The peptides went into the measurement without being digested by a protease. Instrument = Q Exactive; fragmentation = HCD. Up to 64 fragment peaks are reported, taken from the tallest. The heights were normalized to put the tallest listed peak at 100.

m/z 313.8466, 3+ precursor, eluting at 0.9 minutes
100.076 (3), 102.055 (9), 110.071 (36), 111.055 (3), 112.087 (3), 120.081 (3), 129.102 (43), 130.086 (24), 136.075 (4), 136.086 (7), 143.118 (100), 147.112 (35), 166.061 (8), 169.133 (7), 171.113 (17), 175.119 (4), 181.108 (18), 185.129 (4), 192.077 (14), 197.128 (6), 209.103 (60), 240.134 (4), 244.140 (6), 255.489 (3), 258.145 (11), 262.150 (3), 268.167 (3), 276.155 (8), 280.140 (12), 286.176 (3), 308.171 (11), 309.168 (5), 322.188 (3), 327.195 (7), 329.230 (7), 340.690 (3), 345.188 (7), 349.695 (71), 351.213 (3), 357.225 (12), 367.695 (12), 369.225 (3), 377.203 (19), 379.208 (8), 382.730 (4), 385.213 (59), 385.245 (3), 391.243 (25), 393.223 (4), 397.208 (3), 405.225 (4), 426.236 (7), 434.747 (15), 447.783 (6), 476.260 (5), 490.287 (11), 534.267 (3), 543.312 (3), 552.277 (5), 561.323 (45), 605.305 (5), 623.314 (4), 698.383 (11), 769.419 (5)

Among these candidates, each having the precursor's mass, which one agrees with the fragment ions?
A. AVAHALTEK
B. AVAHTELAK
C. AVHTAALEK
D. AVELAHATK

AVAHALTEK (A).

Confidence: 99%
Ions assigned: Imm-E at 102.06, Imm-H at 110.07, y1-H2O+ at 129.10, y1-NH3+ at 130.09, a2+ at 143.12, y1+ at 147.11, b2+ at 171.11, int AH-CO at 181.11, int AL at 185.13, int AH at 209.10, y2-H2O+ at 258.15, int ALT-H2O at 268.17, y2+ at 276.16, int AHA at 280.14, int ALT at 286.18, precursor-NH3+++ at 308.17, int HAL at 322.19, y6-H2O++ at 340.69, y6++ at 349.70, a4+ at 351.21, y3+ at 377.20, b4+ at 379.21, y7++ at 385.21, int AHAL at 393.22, y8-NH3++ at 426.24, y8++ at 434.75, y4+ at 490.29, y5-H2O+ at 543.31, y5+ at 561.32, y6+ at 698.38, y7+ at 769.42